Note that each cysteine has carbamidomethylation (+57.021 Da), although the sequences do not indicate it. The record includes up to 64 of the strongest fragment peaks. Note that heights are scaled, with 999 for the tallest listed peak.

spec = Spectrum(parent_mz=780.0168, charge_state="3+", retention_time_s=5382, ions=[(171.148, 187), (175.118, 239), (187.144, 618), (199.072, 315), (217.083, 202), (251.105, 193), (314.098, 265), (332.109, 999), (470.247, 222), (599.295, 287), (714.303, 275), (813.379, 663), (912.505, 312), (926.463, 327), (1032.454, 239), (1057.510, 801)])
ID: DTDYVVMNDEVMIVDEHTGR (confidence 90%)
Mods: none | Formula: C97H152N26O37S2 | Theoretical neutral mass: 2337.0253 Da | Explained intensity: 75% | Bonds covered: 9 of 19 | Observed mass: 2337.029 Da
Explained peaks: y1 at 175.118, y4 at 470.247, y5 at 599.295, y6 at 714.303, y7 at 813.379, y8 at 926.463, y9 at 1057.510, b2 at 217.083, b3 at 332.109, b2-H2O at 199.072, b3-H2O at 314.098

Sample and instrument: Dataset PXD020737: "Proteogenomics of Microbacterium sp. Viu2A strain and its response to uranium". The analysed material came from Microbacterium sp. Conditions of this sample: strain: Viu2A. The proteins were cleaved with trypsin. Mass spectrometer: Q Exactive HF.